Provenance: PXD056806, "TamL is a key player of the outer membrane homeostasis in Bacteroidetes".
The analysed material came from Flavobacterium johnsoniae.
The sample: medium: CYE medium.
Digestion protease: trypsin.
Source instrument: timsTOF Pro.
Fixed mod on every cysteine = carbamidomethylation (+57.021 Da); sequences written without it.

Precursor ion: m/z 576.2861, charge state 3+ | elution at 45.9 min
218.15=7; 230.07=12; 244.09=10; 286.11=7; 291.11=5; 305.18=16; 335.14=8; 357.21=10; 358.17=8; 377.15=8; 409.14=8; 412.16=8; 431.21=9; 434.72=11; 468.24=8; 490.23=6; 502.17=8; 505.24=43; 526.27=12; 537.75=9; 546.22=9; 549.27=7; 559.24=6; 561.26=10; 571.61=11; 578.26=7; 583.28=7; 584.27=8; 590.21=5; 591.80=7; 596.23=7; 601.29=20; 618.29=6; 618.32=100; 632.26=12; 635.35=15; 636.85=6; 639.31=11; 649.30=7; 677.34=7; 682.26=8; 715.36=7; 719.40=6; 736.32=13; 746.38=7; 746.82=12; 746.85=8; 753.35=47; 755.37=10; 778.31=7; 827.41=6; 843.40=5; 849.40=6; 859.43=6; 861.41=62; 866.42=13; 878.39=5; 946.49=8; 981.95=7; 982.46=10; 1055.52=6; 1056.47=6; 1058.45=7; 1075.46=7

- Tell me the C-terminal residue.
  Residue: lysine (K).

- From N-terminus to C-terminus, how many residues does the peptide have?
  It contains 15 residues.

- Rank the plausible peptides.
  1. KDNFIQDINNGYSAK (99%)

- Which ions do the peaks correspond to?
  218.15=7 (y(2)); 230.07=12 (int DN); 244.09=10 (unassigned); 286.11=7 (int NNG); 291.11=5 (unassigned); 305.18=16 (y(3)); 335.14=8 (int NGY); 357.21=10 (unassigned); 358.17=8 (b(3)); 377.15=8 (int DNF); 409.14=8 (unassigned); 412.16=8 (unassigned); 431.21=9 (b(7)²⁺); 434.72=11 (unassigned); 468.24=8 (y(4)); 490.23=6 (int DNFI); 502.17=8 (unassigned); 505.24=43 (b(4)); 526.27=12 (unassigned); 537.75=9 (unassigned); 546.22=9 (unassigned); 549.27=7 (unassigned); 559.24=6 (unassigned); 561.26=10 (unassigned); 571.61=11 (unassigned); 578.26=7 (unassigned); 583.28=7 (unassigned); 584.27=8 (unassigned); 590.21=5 (unassigned); 591.80=7 (unassigned); 596.23=7 (unassigned); 601.29=20 (b(5)-NH3); 618.29=6 (unassigned); 618.32=100 (b(5)); 632.26=12 (unassigned); 635.35=15 (unassigned); 636.85=6 (unassigned); 639.31=11 (y(6)); 649.30=7 (unassigned); 677.34=7 (unassigned); 682.26=8 (unassigned); 715.36=7 (unassigned); 719.40=6 (unassigned); 736.32=13 (y(7)-NH3); 746.38=7 (b(6)); 746.82=12 (unassigned); 746.85=8 (unassigned); 753.35=47 (y(7)); 755.37=10 (b(13)²⁺); 778.31=7 (unassigned); 827.41=6 (unassigned); 843.40=5 (b(7)-H2O); 849.40=6 (y(8)-NH3); 859.43=6 (unassigned); 861.41=62 (b(7)); 866.42=13 (y(8)); 878.39=5 (unassigned); 946.49=8 (unassigned); 981.95=7 (unassigned); 982.46=10 (unassigned); 1055.52=6 (unassigned); 1056.47=6 (unassigned); 1058.45=7 (unassigned); 1075.46=7 (unassigned)